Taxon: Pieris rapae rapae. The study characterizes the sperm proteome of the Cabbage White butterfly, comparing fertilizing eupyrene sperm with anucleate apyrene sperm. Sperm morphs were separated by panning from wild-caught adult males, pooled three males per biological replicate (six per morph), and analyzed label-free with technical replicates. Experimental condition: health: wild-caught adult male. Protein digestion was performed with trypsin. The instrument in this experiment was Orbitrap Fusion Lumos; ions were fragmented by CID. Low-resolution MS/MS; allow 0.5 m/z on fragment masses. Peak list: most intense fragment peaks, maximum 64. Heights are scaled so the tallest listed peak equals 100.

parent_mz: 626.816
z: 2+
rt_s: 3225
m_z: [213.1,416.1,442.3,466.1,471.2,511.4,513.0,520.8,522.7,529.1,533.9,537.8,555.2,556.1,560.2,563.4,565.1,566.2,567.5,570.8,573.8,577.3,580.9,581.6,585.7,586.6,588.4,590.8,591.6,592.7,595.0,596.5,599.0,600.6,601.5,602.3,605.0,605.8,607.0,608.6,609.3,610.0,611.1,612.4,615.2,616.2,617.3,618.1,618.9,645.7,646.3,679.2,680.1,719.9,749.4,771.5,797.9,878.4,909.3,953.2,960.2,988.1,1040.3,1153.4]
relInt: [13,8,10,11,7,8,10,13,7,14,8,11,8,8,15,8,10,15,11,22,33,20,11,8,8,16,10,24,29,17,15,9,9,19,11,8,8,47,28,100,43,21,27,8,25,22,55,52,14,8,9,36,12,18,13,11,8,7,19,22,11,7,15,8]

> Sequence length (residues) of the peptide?
Residues: 11.

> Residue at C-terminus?
Lysine, i.e. K.

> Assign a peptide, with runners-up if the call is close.
VLMTEAC(cam)TSIK
ID confidence: 98%

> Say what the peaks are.
213.1: b(2); 520.8: y(9)++; 556.1: b(5)-H2O; 577.3: y(10)++; 608.6: y(5); 679.2: y(6); 680.1: y(6) M+1; 878.4: a(8); 909.3: y(8); 1040.3: y(9); 1153.4: y(10)